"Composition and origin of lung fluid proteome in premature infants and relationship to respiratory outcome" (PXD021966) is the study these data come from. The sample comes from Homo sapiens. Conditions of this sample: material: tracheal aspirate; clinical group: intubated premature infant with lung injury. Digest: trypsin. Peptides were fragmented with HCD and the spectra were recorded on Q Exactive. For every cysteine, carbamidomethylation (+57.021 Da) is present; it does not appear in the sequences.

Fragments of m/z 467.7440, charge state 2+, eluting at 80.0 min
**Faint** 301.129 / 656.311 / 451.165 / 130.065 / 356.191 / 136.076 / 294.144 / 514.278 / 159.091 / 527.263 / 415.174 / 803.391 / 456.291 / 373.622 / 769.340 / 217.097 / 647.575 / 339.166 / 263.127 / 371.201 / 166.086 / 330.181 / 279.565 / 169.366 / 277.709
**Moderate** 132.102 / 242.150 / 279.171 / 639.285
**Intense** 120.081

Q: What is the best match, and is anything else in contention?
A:
  LQNWNFL, 0.90

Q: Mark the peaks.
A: 120.081 is imm. F | 132.102 is y(1) | 159.091 is imm. W | 242.150 is b(2) | 279.171 is y(2) | 301.129 is internal-NW | 339.166 is b(3)-NH3 | 356.191 is b(3) | 415.174 is internal-NWN | 639.285 is b(5)-NH3 | 656.311 is b(5) | 803.391 is b(6)

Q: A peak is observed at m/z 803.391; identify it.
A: m/z 803.391 is b(6): the first 6 residues (LQNWNF), charge 1+.